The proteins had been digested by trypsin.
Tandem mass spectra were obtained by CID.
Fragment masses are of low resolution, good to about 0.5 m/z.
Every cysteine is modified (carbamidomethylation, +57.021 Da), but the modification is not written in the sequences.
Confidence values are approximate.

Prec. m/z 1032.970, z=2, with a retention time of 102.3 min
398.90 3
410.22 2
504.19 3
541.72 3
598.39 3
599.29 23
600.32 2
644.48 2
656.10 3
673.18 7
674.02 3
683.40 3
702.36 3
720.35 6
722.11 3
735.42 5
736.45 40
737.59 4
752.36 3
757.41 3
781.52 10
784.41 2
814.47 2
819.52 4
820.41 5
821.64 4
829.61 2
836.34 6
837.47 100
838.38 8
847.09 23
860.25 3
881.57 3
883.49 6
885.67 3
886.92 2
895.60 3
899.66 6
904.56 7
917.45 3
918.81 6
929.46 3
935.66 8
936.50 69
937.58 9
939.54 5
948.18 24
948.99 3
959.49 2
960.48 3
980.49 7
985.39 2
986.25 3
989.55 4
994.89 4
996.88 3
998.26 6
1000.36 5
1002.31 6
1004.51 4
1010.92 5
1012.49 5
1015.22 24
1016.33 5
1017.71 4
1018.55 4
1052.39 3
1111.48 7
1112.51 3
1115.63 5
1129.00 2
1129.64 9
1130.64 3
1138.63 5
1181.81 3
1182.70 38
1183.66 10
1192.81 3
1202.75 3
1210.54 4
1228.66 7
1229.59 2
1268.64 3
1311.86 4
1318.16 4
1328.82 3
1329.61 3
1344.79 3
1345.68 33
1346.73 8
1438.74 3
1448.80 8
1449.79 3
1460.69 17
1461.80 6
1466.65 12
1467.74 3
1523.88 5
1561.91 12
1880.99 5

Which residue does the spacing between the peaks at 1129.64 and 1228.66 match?
The residue mass of valine (V) is 99.07, which matches the gap of 99.02.

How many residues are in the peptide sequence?
Number of residues: 18.

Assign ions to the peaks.
599.29  y5
736.45  y6
837.47  y7
936.50  y8
1182.70  y10
1345.68  y11
1460.69  y12
1561.91  y13
781.52  y13++
847.09  y14++
948.18  y16++
504.19  b5
720.35  b7
883.49  b8
1129.64  b10
1228.66  b11
1329.61  b12
1466.65  b13
1523.88  b14
1880.99  b17
410.22  y3-H2O
820.41  y7-NH3
1017.71  y9-H2O
1018.55  y9-NH3
702.36  b7-H2O
1012.49  b9-H2O
1111.48  b10-H2O
1210.54  b11-H2O
1448.80  b13-H2O
600.32  y5 13C
737.59  y6 13C
838.38  y7 13C
937.58  y8 13C
1112.51  b10-H2O 13C
1130.64  b10 13C
1183.66  y10 13C
1229.59  b11 13C
1346.73  y11 13C
1449.79  b13-H2O 13C
1461.80  y12 13C
1467.74  b13 13C

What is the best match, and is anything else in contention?
GISDMTDYFVVTHGNNER(+10) [firm, 99%]

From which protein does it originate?
Ribosomal silencing factor RsfS (rsfS, A0A0H3K8T6), residues 29 to 46.

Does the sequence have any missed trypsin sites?
No site was missed.

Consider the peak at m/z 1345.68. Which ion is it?
Ion: y11. m/z: 1345.68. Corresponds to the last 11 residues (YFVVTHGNNER), charge 1+.